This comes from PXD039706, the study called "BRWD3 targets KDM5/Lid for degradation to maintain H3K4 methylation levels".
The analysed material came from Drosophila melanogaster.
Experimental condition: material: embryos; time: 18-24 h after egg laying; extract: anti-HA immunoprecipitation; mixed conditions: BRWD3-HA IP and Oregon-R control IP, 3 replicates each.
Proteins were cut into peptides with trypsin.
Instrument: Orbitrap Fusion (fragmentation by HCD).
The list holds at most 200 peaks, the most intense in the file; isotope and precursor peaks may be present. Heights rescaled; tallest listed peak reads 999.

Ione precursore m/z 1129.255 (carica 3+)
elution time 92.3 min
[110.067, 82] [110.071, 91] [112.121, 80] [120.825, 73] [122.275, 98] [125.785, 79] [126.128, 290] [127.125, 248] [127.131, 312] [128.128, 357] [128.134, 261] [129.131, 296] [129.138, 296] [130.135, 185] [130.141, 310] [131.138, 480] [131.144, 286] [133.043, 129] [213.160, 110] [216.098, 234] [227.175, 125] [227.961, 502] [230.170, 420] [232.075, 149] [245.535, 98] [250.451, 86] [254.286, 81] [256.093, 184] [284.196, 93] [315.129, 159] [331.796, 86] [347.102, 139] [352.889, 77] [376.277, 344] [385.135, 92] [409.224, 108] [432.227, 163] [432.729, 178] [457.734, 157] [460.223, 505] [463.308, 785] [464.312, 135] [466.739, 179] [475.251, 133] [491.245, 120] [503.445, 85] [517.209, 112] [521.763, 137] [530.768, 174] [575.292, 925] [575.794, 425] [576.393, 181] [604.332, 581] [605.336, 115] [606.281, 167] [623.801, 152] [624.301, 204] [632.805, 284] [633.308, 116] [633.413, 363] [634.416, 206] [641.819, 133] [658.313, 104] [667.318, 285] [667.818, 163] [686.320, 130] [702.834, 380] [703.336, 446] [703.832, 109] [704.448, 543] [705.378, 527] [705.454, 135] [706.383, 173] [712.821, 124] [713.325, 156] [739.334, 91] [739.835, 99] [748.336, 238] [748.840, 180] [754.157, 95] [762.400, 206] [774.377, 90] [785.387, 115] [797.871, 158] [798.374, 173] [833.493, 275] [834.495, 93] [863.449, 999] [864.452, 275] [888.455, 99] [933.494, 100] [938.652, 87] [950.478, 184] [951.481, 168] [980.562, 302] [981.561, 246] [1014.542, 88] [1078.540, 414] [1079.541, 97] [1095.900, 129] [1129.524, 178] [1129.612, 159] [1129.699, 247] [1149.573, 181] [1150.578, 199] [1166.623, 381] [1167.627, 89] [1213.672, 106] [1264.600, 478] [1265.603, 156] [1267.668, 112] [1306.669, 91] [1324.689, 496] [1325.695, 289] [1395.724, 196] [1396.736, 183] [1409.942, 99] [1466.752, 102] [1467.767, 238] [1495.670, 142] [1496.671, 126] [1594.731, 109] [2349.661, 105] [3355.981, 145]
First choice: [TMT6plex]-NM[Oxidation]ITGTSQADC[Carbamidomethyl]AVLIVAAGTGEFEAGISK[TMT6plex]
Match probability: 99%
Not ruled out: nothing close
Mods: a TMT 6/10/11-plex tag on the N-terminus, oxidation on M2, carbamidomethylation on C11 and a TMT 6/10/11-plex tag on K29 | Chemical formula: C139[13C]8H243N35[15N]2O49S2 | Calculated mass: 3384.7311 Da | Bond coverage: 23 of 28 | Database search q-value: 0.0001 | Observed mass: 3384.743 Da
Identified fragments: reporter ion (126.128) | reporter ion (127.125) | reporter ion (127.131) | reporter ion (128.128) | reporter ion (128.134) | reporter ion (129.131) | reporter ion (129.138) | reporter ion (130.135) | reporter ion (130.141) | reporter ion (131.138) | reporter ion (131.144) | immonium C(cam) (133.043) | internal-VL (213.160) | internal-SQ (216.098) | internal-LI (227.175) | tag ion (230.170) | internal-C[Carbamidomethyl]A (232.075) | internal-AVL (284.196) | internal-QAD (315.129) | internal-ADC[Carbamidomethyl] (347.102) | y1 (376.277) | y2 (463.308) | y2 isotope (464.312) | b2 (491.245) | y3 (576.393) | b3 (604.332) | b3 isotope (605.336) | y4 (633.413) | y4 isotope (634.416) | y5 (704.448) | b4 (705.378) | y5 isotope (705.454) | b4 isotope (706.383) | b5 (762.400) | y6 (833.493) | y6 isotope (834.495) | b6 (863.449) | b6 isotope (864.452) | b7 (950.478) | b7 isotope (951.481) | y7 (980.562) | y7 isotope (981.561) | b8-CH4SO (1014.542) | b8 (1078.540) | b8 isotope (1079.541) | b9 (1149.573) | b9 isotope (1150.578) | y9 (1166.623) | y9 isotope (1167.627) | b10 (1264.600) | b10 isotope (1265.603) | y10 (1267.668) | y11-H2O (1306.669) | y11 (1324.689) | y11 isotope (1325.695) | y12 (1395.724) | y12 isotope (1396.736) | y13 (1466.752) | b12 (1495.670) | b12 isotope (1496.671) | b13 (1594.731)